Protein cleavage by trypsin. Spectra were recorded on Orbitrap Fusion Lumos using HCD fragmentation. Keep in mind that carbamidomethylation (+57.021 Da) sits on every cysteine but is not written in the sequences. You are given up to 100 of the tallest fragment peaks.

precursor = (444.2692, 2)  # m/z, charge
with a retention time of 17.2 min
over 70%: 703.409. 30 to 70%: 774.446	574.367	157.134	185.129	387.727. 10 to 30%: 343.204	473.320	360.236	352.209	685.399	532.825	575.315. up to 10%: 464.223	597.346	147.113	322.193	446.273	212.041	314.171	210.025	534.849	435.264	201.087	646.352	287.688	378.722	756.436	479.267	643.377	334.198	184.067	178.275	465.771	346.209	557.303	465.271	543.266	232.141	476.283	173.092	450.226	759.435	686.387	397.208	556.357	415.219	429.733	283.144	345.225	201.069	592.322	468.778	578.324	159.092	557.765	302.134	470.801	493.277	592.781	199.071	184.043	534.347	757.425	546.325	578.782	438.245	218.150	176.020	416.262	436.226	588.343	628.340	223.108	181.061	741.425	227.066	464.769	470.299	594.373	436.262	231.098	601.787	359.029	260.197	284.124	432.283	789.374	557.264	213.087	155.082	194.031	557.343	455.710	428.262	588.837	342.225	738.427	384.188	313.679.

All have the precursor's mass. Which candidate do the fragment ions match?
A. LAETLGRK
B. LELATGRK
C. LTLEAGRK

A, sequence LAETLGRK.

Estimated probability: 99%
Matched peaks: 703.409 y6, 774.446 y7, 574.367 y5, 157.134 a2, 185.129 b2, 387.727 y7²⁺, 473.320 y4, 360.236 y3, 352.209 y6²⁺, 685.399 y6-H2O, 147.113 y1, 314.171 b3, 435.264 precursor-H2O²⁺, 201.087 internal AE, 287.688 y5²⁺, 378.722 y7-H2O²⁺, 756.436 y7-H2O, 173.092 internal AE-CO, 686.387 y6-NH3, 397.208 b4-H2O, 556.357 y5-H2O, 415.219 b4, 302.134 internal AET, 757.425 y7-NH3, 741.425 b7, 231.098 internal ET, 284.124 internal AET-H2O, 213.087 internal ET-H2O, 557.343 y5-NH3, 428.262 internal TLGR, 342.225 y3-H2O